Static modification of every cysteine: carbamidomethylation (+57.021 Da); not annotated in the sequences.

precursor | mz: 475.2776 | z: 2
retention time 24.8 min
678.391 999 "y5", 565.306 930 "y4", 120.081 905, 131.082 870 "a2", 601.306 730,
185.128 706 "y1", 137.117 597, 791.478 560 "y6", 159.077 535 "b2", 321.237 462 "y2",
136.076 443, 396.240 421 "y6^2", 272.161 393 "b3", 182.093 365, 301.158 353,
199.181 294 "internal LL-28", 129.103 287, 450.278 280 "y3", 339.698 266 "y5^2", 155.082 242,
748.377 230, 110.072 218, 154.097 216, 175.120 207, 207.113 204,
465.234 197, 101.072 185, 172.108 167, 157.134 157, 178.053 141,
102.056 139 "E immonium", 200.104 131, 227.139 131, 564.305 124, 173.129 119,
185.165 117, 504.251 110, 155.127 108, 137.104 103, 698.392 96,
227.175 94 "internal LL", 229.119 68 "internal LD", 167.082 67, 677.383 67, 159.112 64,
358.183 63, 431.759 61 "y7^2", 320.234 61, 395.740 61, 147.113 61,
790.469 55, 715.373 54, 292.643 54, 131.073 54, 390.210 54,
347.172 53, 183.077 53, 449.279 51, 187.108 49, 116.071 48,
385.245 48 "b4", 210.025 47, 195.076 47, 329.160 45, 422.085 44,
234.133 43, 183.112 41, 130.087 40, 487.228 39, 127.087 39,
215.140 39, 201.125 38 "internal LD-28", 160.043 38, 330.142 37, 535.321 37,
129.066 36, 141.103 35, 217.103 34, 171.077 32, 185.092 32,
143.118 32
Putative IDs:
- SALLDEK[+8.0142]R[+10.0083] [near certain]
Modifications: a heavy SILAC label on K7 and a heavy SILAC label on R8; Elemental formula: C27[13C]12H70N6[15N]6O14; Matched intensity: 45%; Backbone bonds with an ion: 7 of 7; Order not shown by the fragments: none

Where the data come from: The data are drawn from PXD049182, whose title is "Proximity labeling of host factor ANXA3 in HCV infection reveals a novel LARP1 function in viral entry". The sample: organism: Homo sapiens; hepatitis C virus; strain: Huh7.5; material: cell lysate streptavidin pull-down; extract: biotinylated proteins, streptavidin enrichment, in-gel trypsin digest. Proteolytic enzyme: trypsin. Spectra were acquired by HCD fragmentation; the instrument was Q Exactive.